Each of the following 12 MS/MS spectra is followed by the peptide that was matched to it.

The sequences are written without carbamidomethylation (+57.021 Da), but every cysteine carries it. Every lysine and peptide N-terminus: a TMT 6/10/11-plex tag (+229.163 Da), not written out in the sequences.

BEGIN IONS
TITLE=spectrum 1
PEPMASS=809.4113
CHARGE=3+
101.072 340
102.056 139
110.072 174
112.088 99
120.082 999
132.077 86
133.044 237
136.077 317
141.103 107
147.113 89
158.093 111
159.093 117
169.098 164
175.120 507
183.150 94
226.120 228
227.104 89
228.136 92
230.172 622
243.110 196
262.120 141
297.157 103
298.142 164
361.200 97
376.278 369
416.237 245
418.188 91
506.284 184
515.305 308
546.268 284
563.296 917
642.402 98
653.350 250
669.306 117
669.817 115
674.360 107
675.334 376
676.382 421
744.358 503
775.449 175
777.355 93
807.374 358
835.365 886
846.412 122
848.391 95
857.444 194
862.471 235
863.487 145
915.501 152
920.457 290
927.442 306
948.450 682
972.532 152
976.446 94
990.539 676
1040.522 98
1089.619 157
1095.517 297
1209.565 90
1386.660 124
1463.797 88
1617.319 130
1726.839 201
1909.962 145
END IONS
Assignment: GEVCCIFNQVQSVLPQYR, very strong
Precursor mass error: +1.5 ppm
Fragment matches: imm(Q) 101.072, imm(E) 102.056, imm(R-17) 112.088, imm(F) 120.082, imm(C(cam)) 133.044, imm(Y) 136.077, y1-17 158.093, y1 175.120, internal-PQ 226.120, internal-QV 228.136, intact tag 230.172, internal-NQ 243.110, internal-FN 262.120, b2 416.237, b3 515.305, y4-17 546.268, y4 563.296, b4 675.334, y5 676.382, y6 775.449, a5 807.374, b5 835.365, y7 862.471, a6 920.457, b6 948.450, y8-18 972.532, y8 990.539, y9 1089.619, b7 1095.517, b8 1209.565

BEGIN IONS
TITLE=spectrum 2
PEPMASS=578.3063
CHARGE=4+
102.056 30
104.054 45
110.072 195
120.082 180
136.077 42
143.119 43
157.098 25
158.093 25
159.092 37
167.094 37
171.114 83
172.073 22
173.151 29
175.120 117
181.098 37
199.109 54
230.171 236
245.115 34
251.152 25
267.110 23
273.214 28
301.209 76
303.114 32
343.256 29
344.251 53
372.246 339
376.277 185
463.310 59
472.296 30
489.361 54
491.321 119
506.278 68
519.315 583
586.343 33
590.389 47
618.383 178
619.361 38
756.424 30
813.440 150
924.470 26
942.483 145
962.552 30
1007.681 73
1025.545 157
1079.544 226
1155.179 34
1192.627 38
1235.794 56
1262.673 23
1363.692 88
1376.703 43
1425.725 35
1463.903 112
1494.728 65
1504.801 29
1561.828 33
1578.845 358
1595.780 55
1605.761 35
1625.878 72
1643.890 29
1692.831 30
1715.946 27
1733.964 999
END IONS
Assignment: AAFVPTMGNLHEGHLSLMR, very strong
Precursor mass error: -0.6 ppm
Fragment matches: imm(E) 102.056, imm(M) 104.054, imm(H) 110.072, imm(F) 120.082, y1-17 158.093, internal-PT-28 171.114, internal-GN 172.073, y1 175.120, internal-PT-18 181.098, internal-PT 199.109, intact tag 230.171, internal-LH 251.152, internal-HE 267.110, a1 273.214, b1 301.209, internal-MGN 303.114, a2 344.251, b2 372.246, a3 491.321, y4 506.278, b3 519.315, a4 590.389, b4 618.383, y5 619.361, y6 756.424, y7 813.440, y8-18 924.470, y8 942.483, y9 1079.544, y10 1192.627, y12 1363.692, y13 1494.728, y14 1595.780, y15 1692.831

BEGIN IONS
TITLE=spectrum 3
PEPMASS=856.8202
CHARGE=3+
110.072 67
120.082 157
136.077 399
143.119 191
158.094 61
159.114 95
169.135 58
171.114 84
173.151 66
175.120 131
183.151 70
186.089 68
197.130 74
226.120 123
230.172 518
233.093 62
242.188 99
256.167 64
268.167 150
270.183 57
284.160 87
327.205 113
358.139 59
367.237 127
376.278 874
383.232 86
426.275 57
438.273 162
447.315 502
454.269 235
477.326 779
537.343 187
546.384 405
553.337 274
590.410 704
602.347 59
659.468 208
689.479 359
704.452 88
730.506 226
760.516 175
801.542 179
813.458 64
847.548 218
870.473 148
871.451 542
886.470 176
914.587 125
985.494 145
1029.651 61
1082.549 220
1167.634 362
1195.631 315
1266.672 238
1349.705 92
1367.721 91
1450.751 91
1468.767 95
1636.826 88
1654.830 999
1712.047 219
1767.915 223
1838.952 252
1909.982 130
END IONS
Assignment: RSEPGDGGPIATTADLAALVAK, very strong
Precursor mass error: +2.5 ppm
Fragment matches: internal-VA-28 143.119, internal-VA 171.114, intact tag 230.172, internal-LAA 256.167, internal-GPI 268.167, y1 376.278, internal-PIAT 383.232, y2 447.315, y3 546.384, b3 602.347, y4 659.468, y5 730.506, y6 801.542, b6 871.451, b8 985.494, y8 1029.651, b9 1082.549, a10 1167.634, b10 1195.631, b11 1266.672, b12-18 1349.705, b12 1367.721, b13-18 1450.751, b13 1468.767, b15-18 1636.826, b15 1654.830, b16 1767.915, b17 1838.952, b18 1909.982

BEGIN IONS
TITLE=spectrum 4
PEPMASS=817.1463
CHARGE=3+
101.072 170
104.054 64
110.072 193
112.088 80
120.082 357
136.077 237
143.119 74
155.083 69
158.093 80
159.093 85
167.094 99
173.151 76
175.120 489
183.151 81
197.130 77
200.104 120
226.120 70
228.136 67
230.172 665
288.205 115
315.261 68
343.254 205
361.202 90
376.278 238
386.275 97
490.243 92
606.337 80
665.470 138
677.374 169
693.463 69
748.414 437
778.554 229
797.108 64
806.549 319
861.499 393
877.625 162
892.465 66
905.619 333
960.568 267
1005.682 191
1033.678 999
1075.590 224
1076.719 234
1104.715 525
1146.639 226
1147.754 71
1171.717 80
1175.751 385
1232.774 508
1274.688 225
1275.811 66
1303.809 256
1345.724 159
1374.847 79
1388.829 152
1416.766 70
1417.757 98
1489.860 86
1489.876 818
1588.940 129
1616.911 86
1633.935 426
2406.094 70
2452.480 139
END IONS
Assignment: RPPLIVQAAGAADVIAAVNFAR, very strong
Precursor mass error: +0.1 ppm
Fragment matches: imm(Q) 101.072, imm(R-17) 112.088, imm(F) 120.082, y1-17 158.093, y1 175.120, internal-QA 200.104, internal-VQ 228.136, intact tag 230.172, b1 386.275, y4-17 490.243, y5 606.337, a4 665.470, y6 677.374, b4 693.463, y7 748.414, a5 778.554, b5 806.549, y8 861.499, a6 877.625, b6 905.619, y9 960.568, a7 1005.682, b7 1033.678, y10 1075.590, a8 1076.719, b8 1104.715, y11 1146.639, a9 1147.754, b9 1175.751, b10 1232.774, y13 1274.688, a11 1275.811, b11 1303.809, y14 1345.724, b12 1374.847, y15 1416.766, y15 isotope 1417.757, b13 1489.876, b14 1588.940

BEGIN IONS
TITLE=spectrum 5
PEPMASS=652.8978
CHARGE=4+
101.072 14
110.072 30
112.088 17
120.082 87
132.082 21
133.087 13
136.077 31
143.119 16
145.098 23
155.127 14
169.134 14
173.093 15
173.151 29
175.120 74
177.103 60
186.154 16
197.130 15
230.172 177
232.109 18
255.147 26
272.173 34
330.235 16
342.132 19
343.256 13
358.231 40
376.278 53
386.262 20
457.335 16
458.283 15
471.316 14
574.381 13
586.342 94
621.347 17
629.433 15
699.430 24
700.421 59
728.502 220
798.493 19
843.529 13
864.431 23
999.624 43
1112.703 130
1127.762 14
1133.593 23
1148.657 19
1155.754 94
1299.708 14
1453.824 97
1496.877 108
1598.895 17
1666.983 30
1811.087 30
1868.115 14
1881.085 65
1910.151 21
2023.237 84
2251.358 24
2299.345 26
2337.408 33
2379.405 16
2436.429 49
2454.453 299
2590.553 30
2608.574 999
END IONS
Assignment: QLDIVKPEDLGVDVKPR, very strong
Precursor mass error: +2.0 ppm
Fragment matches: imm(Q) 101.072, imm(R-17) 112.088, y1 175.120, intact tag 230.172, y2-17 255.147, y2 272.173, a1 330.235, internal-PED 342.132, b1 358.231, b2 471.316, b3 586.342, y3 629.433, b4 699.430, y4 728.502, b5 798.493, y5 843.529, y7 999.624, y8 1112.703, a6 1127.762, b6 1155.754, y11 1453.824, b9 1496.877, b11 1666.983, y12 1811.087, b13 1881.085, y13 1910.151, y14 2023.237, y16 2251.358, b15 2337.408, parent 2608.574

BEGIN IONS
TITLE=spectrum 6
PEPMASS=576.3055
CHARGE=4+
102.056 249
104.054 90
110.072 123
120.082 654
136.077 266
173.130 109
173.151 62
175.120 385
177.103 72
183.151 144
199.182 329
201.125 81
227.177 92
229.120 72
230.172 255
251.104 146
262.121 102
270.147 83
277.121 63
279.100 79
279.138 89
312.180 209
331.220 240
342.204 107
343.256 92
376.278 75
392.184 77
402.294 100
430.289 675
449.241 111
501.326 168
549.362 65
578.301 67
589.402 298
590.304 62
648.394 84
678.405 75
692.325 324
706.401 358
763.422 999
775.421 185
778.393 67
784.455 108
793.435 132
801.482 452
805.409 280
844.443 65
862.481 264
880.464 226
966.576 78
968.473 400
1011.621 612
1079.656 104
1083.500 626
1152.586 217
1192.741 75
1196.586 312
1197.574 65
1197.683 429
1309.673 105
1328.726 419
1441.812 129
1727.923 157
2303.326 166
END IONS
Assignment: TVFESSIIIDYLDQHHR, very strong
Precursor mass error: -1.2 ppm
Fragment matches: imm(E) 102.056, imm(H) 110.072, imm(F) 120.082, imm(Y) 136.077, internal-SI-28 173.130, y1 175.120, internal-II-28 199.182, internal-SI 201.125, internal-II 227.177, internal-ID 229.120, intact tag 230.172, internal-DY-28 251.104, internal-FE 277.121, internal-DY 279.100, y2 312.180, b1 331.220, internal-IID 342.204, internal-IDY 392.184, a2 402.294, b2 430.289, y3 449.241, a3 549.362, a4 678.405, y5 692.325, b4 706.401, b5-18 775.421, b5 793.435, y6 805.409, b6 880.464, y7 968.473, y8 1083.500, y9 1196.586, y10 1309.673

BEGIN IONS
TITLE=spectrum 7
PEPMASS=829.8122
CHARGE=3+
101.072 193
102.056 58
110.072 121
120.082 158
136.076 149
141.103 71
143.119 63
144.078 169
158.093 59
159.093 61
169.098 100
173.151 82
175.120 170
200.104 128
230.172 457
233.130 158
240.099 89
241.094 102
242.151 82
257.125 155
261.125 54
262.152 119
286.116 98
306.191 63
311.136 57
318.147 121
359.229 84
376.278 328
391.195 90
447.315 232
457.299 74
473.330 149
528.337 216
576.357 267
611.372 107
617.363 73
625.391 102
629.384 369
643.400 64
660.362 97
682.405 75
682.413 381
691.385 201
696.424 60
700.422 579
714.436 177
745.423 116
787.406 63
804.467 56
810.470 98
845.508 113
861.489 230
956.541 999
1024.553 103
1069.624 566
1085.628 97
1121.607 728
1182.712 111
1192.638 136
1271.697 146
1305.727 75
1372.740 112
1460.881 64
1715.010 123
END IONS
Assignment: NLATAQQLLLAPYGLDEAK, very strong
Precursor mass error: -0.1 ppm
Fragment matches: imm(Q) 101.072, imm(E) 102.056, imm(Y) 136.076, internal-AP-28 141.103, internal-AP 169.098, internal-AQ 200.104, intact tag 230.172, internal-PY-28 233.130, internal-QL 242.151, internal-QQ 257.125, internal-PY 261.125, internal-PYG 318.147, y1 376.278, y2 447.315, b2 457.299, b3 528.337, y3 576.357, b4-18 611.372, b4 629.384, b5-18 682.405, y4 691.385, b5 700.422, y5 804.467, b6-18 810.470, y6 861.489, b7 956.541, y7 1024.553, b8 1069.624, y8 1121.607, b9 1182.712, y9 1192.638, y10 1305.727

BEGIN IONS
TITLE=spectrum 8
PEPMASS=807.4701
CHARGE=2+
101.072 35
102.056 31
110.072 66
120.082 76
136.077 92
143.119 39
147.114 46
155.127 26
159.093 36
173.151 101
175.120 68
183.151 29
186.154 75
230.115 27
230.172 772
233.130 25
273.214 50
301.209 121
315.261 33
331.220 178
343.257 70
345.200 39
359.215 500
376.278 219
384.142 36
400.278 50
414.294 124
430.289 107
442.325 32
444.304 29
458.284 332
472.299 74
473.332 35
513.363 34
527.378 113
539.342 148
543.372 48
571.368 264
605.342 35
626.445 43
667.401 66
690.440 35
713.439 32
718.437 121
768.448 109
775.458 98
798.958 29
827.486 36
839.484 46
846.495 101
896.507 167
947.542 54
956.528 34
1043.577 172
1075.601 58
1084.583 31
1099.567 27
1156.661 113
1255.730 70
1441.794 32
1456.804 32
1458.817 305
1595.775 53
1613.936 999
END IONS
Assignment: EVLFGATQYK, very strong
Precursor mass error: +1.6 ppm
Fragment matches: imm(Q) 101.072, imm(E) 102.056, imm(F) 120.082, imm(Y) 136.077, internal-TQ 230.115, intact tag 230.172, a1 331.220, b1 359.215, y1 376.278, a2 430.289, b2 458.284, y2 539.342, a3 543.372, b3 571.368, y3 667.401, a4 690.440, b4 718.437, y4 768.448, b5 775.458, parent-17^2 798.958, y5 839.484, b6 846.495, y6 896.507, b7 947.542, y7 1043.577, b8 1075.601, y8 1156.661, y9 1255.730, parent 1613.936

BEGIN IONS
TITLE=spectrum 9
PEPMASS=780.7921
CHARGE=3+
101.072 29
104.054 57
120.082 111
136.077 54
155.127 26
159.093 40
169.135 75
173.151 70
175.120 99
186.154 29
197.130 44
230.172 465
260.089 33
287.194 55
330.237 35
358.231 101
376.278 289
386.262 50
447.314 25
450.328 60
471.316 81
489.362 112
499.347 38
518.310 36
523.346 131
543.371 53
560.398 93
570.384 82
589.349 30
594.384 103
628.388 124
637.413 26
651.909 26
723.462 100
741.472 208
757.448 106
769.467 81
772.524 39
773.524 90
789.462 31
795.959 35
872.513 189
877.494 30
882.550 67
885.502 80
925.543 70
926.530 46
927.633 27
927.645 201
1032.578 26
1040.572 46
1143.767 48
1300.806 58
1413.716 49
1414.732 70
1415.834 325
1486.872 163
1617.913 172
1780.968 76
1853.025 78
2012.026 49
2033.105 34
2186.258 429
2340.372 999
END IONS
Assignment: GALVKPFEDAMYALK, very strong
Precursor mass error: +0.6 ppm
Fragment matches: imm(M) 104.054, imm(F) 120.082, imm(Y) 136.077, intact tag 230.172, b1 287.194, a2 330.237, b2 358.231, y1 376.278, b3 471.316, y2 489.362, y3-17 543.371, y3 560.398, b4 570.384, y4 723.462, y11-17^2 877.494, y6 925.543, y12-18^2 926.530, b5 927.645, y7 1040.572, b8 1300.806, b9 1415.834, b10 1486.872, b11 1617.913, b12 1780.968, y12-17 1853.025, parent 2340.372

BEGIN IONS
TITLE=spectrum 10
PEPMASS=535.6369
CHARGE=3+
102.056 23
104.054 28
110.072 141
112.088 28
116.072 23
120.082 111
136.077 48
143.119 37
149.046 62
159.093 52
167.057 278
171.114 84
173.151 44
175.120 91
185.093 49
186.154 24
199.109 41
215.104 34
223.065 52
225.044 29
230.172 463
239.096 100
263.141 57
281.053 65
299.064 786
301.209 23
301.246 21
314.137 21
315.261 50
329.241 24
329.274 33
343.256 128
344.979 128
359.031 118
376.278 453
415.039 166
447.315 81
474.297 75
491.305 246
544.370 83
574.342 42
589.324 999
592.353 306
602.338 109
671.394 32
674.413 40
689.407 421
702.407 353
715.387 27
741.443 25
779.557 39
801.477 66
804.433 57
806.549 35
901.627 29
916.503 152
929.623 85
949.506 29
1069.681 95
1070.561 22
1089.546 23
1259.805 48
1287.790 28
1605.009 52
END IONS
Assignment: LMDIVDPTDK, very strong
Precursor mass error: -0.5 ppm
Fragment matches: imm(M) 104.054, internal-PT-28 171.114, internal-PT 199.109, internal-VD 215.104, intact tag 230.172, internal-DPT 314.137, a1 315.261, b1 343.256, y1 376.278, b2 474.297, y2 491.305, y3-18 574.342, b3 589.324, y3 592.353, y4-18 671.394, a4 674.413, y4 689.407, b4 702.407, b5 801.477, y5 804.433, b6 916.503

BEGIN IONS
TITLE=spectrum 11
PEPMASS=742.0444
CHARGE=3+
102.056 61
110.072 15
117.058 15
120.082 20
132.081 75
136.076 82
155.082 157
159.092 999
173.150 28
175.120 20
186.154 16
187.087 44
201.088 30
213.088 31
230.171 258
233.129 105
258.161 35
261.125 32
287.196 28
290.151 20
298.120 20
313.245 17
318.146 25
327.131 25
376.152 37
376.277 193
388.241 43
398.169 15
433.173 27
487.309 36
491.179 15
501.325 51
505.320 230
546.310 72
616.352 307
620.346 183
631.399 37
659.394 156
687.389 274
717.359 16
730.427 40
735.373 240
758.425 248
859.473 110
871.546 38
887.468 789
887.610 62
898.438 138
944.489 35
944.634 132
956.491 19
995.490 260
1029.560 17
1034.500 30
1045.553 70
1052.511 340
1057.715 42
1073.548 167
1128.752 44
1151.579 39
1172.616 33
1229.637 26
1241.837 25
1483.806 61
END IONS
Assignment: GTIDAAEWVGPYDDEK, very strong
Precursor mass error: +0.6 ppm
Fragment matches: imm(E) 102.056, imm(Y) 136.076, internal-GP 155.082, imm(W) 159.092, internal-AE 201.088, intact tag 230.171, internal-PY-28 233.129, internal-PY 261.125, b1 287.196, internal-GPY 318.146, internal-PYD 376.152, y1 376.277, b2 388.241, internal-GPYD 433.173, y2-18 487.309, internal-PYDD 491.179, b3 501.325, y2 505.320, b4 616.352, y3 620.346, a5 659.394, b5 687.389, y4-18 717.359, a6 730.427, y4 735.373, b6 758.425, a7 859.473, b7 887.468, y5 898.438, y6 995.490, y7-18 1034.500, a8 1045.553, y7 1052.511, b8 1073.548, y8 1151.579, b9 1172.616, b10 1229.637

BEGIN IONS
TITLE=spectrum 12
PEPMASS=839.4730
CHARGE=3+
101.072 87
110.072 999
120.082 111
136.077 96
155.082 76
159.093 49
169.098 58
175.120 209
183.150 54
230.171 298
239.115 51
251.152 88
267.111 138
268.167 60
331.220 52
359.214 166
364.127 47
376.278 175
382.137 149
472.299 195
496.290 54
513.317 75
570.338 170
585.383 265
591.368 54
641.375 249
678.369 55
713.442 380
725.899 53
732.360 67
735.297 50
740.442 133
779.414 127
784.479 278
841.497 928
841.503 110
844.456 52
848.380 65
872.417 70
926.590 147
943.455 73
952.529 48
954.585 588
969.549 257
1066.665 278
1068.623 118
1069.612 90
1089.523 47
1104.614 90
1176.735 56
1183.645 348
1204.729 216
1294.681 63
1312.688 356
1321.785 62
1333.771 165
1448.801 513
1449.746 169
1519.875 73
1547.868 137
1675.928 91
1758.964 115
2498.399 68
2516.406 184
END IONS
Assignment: ELLQAGLLHEDVQTVAGPGLAR, very strong
Precursor mass error: +0.4 ppm
Fragment matches: imm(Q) 101.072, imm(H) 110.072, internal-GP 155.082, y1 175.120, intact tag 230.171, internal-HE-28 239.115, internal-LH 251.152, internal-HE 267.111, internal-PGL 268.167, a1 331.220, b1 359.214, internal-HED-18 364.127, internal-HED 382.137, b2 472.299, y5-17 496.290, y5 513.317, y6 570.338, b3 585.383, y7 641.375, b4 713.442, y8 740.442, b5 784.479, b6 841.497, a7 926.590, y10-17 952.529, b7 954.585, y10 969.549, y11 1068.623, a9 1176.735, y12 1183.645, b9 1204.729, y13-18 1294.681, y13 1312.688, b10 1333.771, b11 1448.801, y14 1449.746, a12 1519.875, b12 1547.868, b13 1675.928, b14-18 1758.964, parent 2516.406

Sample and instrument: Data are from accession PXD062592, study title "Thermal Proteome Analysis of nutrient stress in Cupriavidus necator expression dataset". Organism(s): Cupriavidus necator H16. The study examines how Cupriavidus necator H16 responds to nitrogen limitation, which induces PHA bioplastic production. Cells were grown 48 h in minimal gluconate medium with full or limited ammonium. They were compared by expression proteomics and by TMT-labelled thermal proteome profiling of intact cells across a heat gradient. Digested with trypsin. Instrument of acquisition: Q Exactive. The peak lists were processed by MaxQuant, which moves fragments of known charge to their 1+ m/z.